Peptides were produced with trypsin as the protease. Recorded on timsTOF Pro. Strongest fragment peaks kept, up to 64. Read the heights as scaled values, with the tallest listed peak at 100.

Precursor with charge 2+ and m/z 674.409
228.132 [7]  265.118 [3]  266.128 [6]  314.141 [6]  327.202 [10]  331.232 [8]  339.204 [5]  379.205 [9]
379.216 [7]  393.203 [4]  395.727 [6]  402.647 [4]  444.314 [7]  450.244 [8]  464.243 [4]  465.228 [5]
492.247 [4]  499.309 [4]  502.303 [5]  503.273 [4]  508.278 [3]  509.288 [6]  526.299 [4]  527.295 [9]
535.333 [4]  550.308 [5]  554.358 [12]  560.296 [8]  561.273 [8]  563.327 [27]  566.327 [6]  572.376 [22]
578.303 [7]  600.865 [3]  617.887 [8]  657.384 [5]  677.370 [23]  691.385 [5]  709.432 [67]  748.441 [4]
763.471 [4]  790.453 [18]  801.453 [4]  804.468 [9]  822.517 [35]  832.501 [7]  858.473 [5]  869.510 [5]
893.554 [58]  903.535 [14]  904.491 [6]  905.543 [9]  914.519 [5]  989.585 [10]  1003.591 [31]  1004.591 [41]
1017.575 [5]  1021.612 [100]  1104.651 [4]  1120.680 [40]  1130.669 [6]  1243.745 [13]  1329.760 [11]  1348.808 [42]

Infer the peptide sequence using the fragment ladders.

The precursor at m/z 674.409 with charge 2+ has a neutral mass of 1346.803 Da.

Here is the y series, read from the C-terminus and starting from water plus a proton (19.018):
y(n) 331.232: +312.214 = tentatively R + R
y(n) 444.314: +113.082 = L/I
y(n) 572.376: +128.062 = Q
y(n) 709.432: +137.056 = H
y(n) 822.517: +113.085 = L/I
y(n) 893.554: +71.037 = A
y(n) 1021.612: +128.058 = Q
y(n) 1120.680: +99.068 = V
Difference between MH+ and the last y ion: 227.13 = a gap that may be A + R, or L/I + N, or Q + V (this step gives no order)

b fragments, read from the N-terminus, starting with one proton (1.007):
b2 228.132: +227.125 = a gap that may be A + R, or L/I + N, or Q + V (this step gives no order)
b3 327.202: +99.070 = V
b5 526.299: +199.097 = a gap that may be A + Q (this step gives no order)
b(n) 904.491: +378.192 = an unassigned stretch
b(n) 1017.575: +113.084 = L/I
b(n) 1130.669: +113.094 = L/I
The last b ion falls 199.13 short of MH+ minus water, which corresponds to a gap that may be A + K (this step gives no order)

Reading, N- to C-terminus: [227.125]VQALHQLL[199.13] (unresolved stretches are given as masses). L = Leu or Ile.

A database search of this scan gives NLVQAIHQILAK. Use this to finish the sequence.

227.125: NL, 227.127 by calculation
199.13: AK, 199.132 by calculation
The whole peptide comes to 1346.803 Da, against 1346.803 measured.

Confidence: high
Identified fragments:
1021.61	y9
709.43	y6
893.55	y8
1004.59	y9-NH3
1120.68	y10
822.52	y7
572.38	y5
989.59	a9
327.20	b3
379.21	internal IHQ
450.24	internal QAIH
331.23	y3
228.13	b2
444.31	y4
1130.67	b10
509.29	b9++
904.49	b8
1017.58	b9
526.30	b5